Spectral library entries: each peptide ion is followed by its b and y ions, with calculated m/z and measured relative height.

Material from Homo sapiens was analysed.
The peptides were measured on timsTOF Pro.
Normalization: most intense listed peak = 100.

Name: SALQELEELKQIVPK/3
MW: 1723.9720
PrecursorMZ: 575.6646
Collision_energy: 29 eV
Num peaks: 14
244.166 68 y2
343.234 51 y3
529.262 52 b5
542.324 87 y9^2+
571.309 73 b10^2+
642.346 41 b6
663.387 72 y11^2+
712.472 19 y6
727.417 55 y12^2+
741.414 60 b13^2+
783.959 100 y13^2+
954.598 37 y8
1083.641 43 y9
1325.767 17 y11

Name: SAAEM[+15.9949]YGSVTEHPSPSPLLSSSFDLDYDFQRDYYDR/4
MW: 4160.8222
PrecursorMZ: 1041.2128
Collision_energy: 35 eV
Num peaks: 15
230.114 55 b3
359.156 97 b4
506.192 71 b5
581.767 66 y8^2+
616.273 34 y4
639.281 79 y9^2+
640.267 90 b12^2+
669.255 8 b6
726.276 64 b7
834.868 76 y12^2+
912.377 47 b9
1009.432 59 y15^2+
1029.478 21 b20^2+
1096.464 47 y17^2+
1258.074 100 y20^2+

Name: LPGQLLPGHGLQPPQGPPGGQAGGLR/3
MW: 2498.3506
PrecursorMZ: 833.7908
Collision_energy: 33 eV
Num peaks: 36
345.224 25 y3
396.224 24 b4
402.246 18 y4
455.249 40 y10^2+
473.283 26 y5
483.759 47 y11^2+
485.777 28 b10^2+
509.308 50 b5
542.319 36 b11^2+
596.315 64 y13^2+
606.348 61 b12^2+
622.392 50 b6
644.841 100 y14^2+
654.875 42 b13^2+
658.363 25 y7
703.401 18 b14^2+
708.871 30 y15^2+
715.385 20 y8
767.430 40 b15^2+
795.941 40 b16^2+
812.437 24 y9
844.468 33 b17^2+
909.490 21 y10
913.525 27 b9
939.490 31 y20^2+
950.015 25 b20^2+
966.512 4 y11
996.032 19 y21^2+
1049.563 18 b22^2+
1052.574 21 y22^2+
1083.631 29 b11
1094.570 18 y12
1145.114 29 y24^2+
1191.623 33 y13
1211.690 21 b12
1288.676 56 y14

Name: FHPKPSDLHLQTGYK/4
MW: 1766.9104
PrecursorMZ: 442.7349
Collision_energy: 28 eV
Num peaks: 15
285.135 70 b2
310.176 63 y2
355.198 71 y6^2+
367.198 31 y3
468.245 58 y4
530.272 30 b9^2+
537.783 97 y9^2+
581.299 100 y10^2+
596.304 39 y5
629.825 60 y11^2+
694.367 49 b6
709.388 54 y6
846.447 23 y7
1074.558 67 y9
1161.590 20 y10

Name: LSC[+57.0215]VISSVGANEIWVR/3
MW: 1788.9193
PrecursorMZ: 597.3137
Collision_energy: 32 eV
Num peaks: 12
361.154 62 b3
444.240 100 y7^2+
460.222 90 b4
460.267 75 y3
522.285 60 y9^2+
573.307 97 b5
573.351 51 y4
702.393 29 y5
747.371 66 b7
816.436 85 y6
887.473 72 y7
944.495 88 y8

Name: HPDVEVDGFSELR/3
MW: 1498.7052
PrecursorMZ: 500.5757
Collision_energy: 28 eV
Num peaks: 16
235.119 26 b2
288.203 34 y2
326.177 42 y5^2+
350.146 29 b3
417.246 32 y3
449.214 47 b4
504.278 35 y4
542.241 13 b10^2+
578.257 100 b5
651.346 30 y5
677.325 34 b6
708.367 30 y6
792.352 18 b7
823.394 24 y7
849.374 16 b8
922.463 21 y8

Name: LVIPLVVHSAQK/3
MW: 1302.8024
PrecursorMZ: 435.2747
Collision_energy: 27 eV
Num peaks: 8
346.208 47 y3
433.241 28 y4
489.790 100 y9^2+
570.299 36 y5
579.356 38 b11^2+
669.368 40 y6
768.436 36 y7
881.520 29 y8

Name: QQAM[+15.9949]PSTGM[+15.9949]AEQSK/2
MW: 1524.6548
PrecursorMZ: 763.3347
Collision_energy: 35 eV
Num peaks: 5
362.203 93 y3
475.197 100 b4
766.340 66 y7
1051.472 51 y10
1164.466 13 b11

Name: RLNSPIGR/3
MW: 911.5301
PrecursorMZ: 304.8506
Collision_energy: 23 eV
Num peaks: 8
232.140 42 y2
270.192 34 b2
322.180 37 y6^2+
345.224 100 y3
384.235 50 b3
442.277 36 y4
471.267 97 b4
529.309 33 y5

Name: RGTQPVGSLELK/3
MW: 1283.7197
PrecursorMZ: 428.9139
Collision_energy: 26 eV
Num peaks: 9
315.178 55 b3
389.239 43 y3
421.753 58 y8^2+
443.236 100 b4
502.324 33 y4
589.356 19 y5
639.357 36 b6
646.377 47 y6
745.445 24 y7

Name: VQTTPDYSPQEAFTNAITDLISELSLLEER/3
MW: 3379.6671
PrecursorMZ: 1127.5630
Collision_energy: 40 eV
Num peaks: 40
228.134 20 b2
304.162 22 y2
329.182 19 b3
430.230 53 b4
430.248 8 y7^2+
433.204 82 y3
527.282 8 b5
546.288 89 y4
594.827 13 y10^2+
642.309 19 b6
651.369 17 y11^2+
659.372 53 y5
746.404 100 y6
759.406 24 y13^2+
805.373 65 b7
815.949 18 y14^2+
851.467 11 y15^2+
859.488 73 y7
892.405 37 b8
959.012 22 y17^2+
988.531 21 y8
989.457 17 b9
1032.547 13 y18^2+
1068.065 14 y19^2+
1075.563 76 y9
1117.516 5 b10
1188.647 13 y10
1196.616 14 y21^2+
1245.142 9 y22^2+
1246.559 7 b11
1288.658 7 y23^2+
1301.731 2 y11
1317.596 4 b12
1416.758 9 y12
1464.664 9 b13
1476.230 17 y26^2+
1517.806 12 y13
1565.712 10 b14
1577.277 8 y28^2+
1630.890 2 y14

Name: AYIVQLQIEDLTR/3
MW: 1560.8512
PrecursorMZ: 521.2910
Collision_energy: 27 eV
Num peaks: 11
235.108 51 b2
348.192 62 b3
389.251 55 y3
447.260 77 b4
504.278 97 y4
575.319 77 b5
633.320 40 y5
688.403 32 b6
746.404 100 y6
874.463 95 y7
1214.674 38 y10

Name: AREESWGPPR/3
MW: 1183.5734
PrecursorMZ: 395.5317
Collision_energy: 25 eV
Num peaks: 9
272.172 41 y2
357.188 74 b3
369.224 56 y3
426.246 100 y4
486.231 78 b4
557.275 60 y9^2+
573.263 52 b5
612.325 59 y5
699.357 27 y6

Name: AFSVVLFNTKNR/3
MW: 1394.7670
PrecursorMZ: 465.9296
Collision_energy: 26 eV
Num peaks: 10
306.145 100 b3
390.212 95 y6^2+
405.213 41 b4
504.282 95 b5
589.338 66 y10^2+
611.335 98 b11^2+
617.366 39 b6
764.434 77 b7
779.416 56 y6
892.500 93 y7